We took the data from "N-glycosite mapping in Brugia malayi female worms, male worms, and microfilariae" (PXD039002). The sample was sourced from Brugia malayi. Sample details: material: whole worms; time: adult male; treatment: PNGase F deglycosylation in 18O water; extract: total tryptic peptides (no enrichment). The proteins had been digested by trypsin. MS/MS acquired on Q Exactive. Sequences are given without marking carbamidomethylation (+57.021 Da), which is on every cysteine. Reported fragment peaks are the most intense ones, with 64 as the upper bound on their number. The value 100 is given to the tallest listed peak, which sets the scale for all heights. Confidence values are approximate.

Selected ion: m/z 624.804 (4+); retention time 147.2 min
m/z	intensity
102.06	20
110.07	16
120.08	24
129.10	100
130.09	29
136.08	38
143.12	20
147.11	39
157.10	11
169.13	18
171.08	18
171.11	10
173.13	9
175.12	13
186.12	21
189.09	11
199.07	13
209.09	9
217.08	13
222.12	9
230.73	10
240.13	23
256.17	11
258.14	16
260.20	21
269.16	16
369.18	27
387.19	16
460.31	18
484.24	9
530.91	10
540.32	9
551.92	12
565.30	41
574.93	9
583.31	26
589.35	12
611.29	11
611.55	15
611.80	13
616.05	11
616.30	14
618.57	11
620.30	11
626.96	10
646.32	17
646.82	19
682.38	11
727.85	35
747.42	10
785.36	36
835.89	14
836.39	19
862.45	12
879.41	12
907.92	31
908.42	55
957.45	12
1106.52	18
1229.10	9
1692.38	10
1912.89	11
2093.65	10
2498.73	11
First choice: EKEPVVGSTDYGKDEDSAESLLK, secure, 99%
Mods: none | Molecular formula: C106H170N26O43 | Theoretical neutral mass: 2495.1915 Da | Intensity explained: 72% | Backbone bonds with an ion: 17 of 22 | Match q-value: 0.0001 | Protein match: BMA-SPC-1 (Bma-spc-1, A0A0H5S2L4) | Location: 925-947 | Organism: Brugia malayi | Order not shown by the fragments: E1-K2, G12-K13, D14-E15, S17-A18, S20-L21
Fragment ions: {"129.10": "y1-H2O", "908.42": "y17++ isotope", "565.30": "b5-H2O", "147.11": "y1", "136.08": "imm. Y", "785.36": "y14++", "727.85": "y13++", "907.92": "y17++", "130.09": "y1-NH3", "369.18": "b3-H2O", "583.31": "b5", "240.13": "b2-H2O", "186.12": "internal-GK", "260.20": "y2", "102.06": "a1", "646.82": "y12++ isotope", "836.39": "y15++ isotope", "1106.52": "y10", "171.08": "internal-ST-H2O", "460.31": "y4", "646.32": "y12++", "387.19": "b3", "258.14": "b2", "835.89": "y15++", "199.07": "internal-TD-H2O", "217.08": "internal-TD", "957.45": "y18++", "589.35": "y5", "862.45": "y8", "879.41": "y16++", "682.38": "b6", "189.09": "internal-ST", "256.17": "internal-VVG", "157.10": "internal-VG", "620.30": "parent-H2O++++", "747.42": "y7", "484.24": "b4"}